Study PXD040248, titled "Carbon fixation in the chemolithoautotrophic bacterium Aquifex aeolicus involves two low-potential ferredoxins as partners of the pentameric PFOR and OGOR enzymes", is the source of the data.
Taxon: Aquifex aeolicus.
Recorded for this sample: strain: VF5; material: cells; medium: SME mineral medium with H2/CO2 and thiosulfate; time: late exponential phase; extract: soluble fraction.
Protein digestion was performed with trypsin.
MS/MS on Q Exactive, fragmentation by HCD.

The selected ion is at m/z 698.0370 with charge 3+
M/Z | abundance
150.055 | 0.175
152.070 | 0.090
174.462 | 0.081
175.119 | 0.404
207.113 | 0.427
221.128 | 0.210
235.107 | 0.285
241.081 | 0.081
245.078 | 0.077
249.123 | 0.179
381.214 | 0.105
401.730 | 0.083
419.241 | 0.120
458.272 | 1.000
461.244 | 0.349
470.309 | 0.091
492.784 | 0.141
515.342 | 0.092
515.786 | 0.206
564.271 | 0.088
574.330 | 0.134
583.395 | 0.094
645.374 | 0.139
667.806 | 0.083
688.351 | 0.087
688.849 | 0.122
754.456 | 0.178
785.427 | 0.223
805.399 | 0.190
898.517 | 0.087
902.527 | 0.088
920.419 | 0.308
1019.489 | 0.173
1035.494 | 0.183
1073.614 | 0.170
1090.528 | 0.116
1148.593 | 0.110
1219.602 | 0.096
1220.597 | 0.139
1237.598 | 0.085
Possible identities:
1. RTVIIGGGFTAVDC(cam)AITANR (prob. 0.99)
Molecular formula: C89H150N28O28S
Calculated monoisotopic mass: 2091.0895 Da
Precursor mass error: -0.2 ppm
Share of listed intensity explained: 35%
Organism: Aquifex aeolicus
Neutral mass: 2091.089 Da
Order not fixed by the main ion series: R1-I4, F9-T10, T17-N19
Peaks accounted for: 175.12 [y1]; 461.24 [y4]; 574.33 [y5]; 645.37 [y6]; 805.40 [y7]; 920.42 [y8]; 1019.49 [y9]; 1090.53 [y10]; 470.31 [b4]; 583.40 [b5]; 754.46 [b8]; 1073.61 [b11]; 492.78 [b10-H2O++]